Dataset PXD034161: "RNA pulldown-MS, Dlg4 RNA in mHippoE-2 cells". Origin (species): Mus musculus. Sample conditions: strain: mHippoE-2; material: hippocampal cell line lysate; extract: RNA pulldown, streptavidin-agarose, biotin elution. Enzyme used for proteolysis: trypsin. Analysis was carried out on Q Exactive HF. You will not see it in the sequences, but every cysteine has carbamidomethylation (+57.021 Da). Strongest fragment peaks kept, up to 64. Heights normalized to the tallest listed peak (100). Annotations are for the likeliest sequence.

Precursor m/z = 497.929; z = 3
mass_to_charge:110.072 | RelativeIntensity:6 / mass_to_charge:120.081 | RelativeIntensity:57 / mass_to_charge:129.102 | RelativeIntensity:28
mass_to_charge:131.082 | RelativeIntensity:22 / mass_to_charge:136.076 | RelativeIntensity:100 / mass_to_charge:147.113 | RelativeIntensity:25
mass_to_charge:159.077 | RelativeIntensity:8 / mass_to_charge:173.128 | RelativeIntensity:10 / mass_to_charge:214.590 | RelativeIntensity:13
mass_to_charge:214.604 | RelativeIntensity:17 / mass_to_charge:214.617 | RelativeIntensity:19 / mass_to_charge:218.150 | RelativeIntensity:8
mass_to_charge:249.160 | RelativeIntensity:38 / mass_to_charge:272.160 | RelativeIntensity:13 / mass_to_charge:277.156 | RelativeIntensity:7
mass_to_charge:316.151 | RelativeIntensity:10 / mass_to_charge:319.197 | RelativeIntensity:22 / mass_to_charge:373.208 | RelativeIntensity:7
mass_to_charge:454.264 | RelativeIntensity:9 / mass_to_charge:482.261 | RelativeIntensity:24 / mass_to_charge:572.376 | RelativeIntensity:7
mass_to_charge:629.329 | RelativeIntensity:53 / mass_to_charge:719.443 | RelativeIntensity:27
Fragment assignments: 147.113 (y1); 218.150 (y2); 319.197 (y3); 482.261 (y4); 629.329 (y5); 159.077 (b2); 272.160 (b3); 373.208 (b4); 129.102 (y1-H2O); 454.264 (b5-H2O); 131.082 (a2); 249.160 (YI-CO internal); 277.156 (YI internal); 316.151 (TVD internal); 120.081 (imm. F); 136.076 (imm. Y)
Hits:
#1 SAITVDYIFYTAK (prob. 99%)
Theoretical neutral mass: 1490.7657 Da; Matched intensity: 81%; Bonds covered: 8 of 12